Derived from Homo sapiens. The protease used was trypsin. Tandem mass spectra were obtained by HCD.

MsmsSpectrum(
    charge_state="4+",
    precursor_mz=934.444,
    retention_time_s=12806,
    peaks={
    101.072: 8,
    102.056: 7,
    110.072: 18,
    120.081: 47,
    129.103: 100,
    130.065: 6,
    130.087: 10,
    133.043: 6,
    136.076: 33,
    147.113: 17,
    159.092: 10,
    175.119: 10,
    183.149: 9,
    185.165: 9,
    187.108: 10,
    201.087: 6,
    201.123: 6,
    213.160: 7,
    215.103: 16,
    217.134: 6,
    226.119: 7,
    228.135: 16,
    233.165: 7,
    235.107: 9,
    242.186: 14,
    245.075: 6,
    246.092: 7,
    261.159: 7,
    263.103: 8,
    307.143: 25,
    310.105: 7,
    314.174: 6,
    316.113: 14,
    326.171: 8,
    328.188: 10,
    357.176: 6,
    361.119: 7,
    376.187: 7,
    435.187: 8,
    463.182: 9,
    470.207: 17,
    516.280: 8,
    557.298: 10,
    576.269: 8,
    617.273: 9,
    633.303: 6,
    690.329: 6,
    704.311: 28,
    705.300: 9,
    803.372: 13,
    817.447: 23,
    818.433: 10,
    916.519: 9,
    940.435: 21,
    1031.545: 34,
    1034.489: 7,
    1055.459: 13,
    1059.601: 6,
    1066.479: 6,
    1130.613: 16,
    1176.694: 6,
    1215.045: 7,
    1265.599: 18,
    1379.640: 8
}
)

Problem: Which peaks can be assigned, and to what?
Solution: y1 +K 147.113 | y2 +C[+57.0215] 307.143 | y3 +Y 470.207 | y4 +F 617.273 | y5 +S 704.311 | y6 +V 803.372 | y7 +H 940.435 | y8 +D 1055.459 | y10 +PI 1265.599 | y10(2+) 633.303 | y11 +N 1379.640 | y11(2+) 690.329 | y17(2+) 1066.479 | b2 +LK 242.186 | b5 +AED 557.298 | b7 +FI 817.447 | b8 +V 916.519 | b9 +D 1031.545 | b9(2+) 516.280 | b10 +V 1130.613 | y1-H2O 129.103 | y1-NH3 130.087 | y9-NH3(2+) 576.269 | y17-CH4SO(2+) 1034.489 | IV-CO internal 185.165 | VS internal 187.108 | AE internal 201.087 | IV internal 213.160 | VD internal 215.103 | IN internal 228.135 | FI-CO internal 233.165 | SF internal 235.107 | ED internal 245.075 | NM internal 246.092 | FI internal 261.159 | DF internal 263.103 | AED internal 316.113 | PID internal 326.171 | IVD internal 328.188 | NMD internal 361.119 | DFI internal 376.187 | AEDF internal 463.182 | immonium Q 101.072 | immonium E 102.056 | immonium H 110.072 | immonium F 120.081 | immonium C(cam) 133.043 | immonium Y 136.076

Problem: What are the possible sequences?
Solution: LKAEDFIVDVINMDYGM[+15.9949]QEKNPIDHVSFYC[+57.0215]K
Probability: 85%
Other contenders: LKAEDFIVDVINM[+15.9949]DYGMQEKNPIDHVSFYC[+57.0215]K - 15%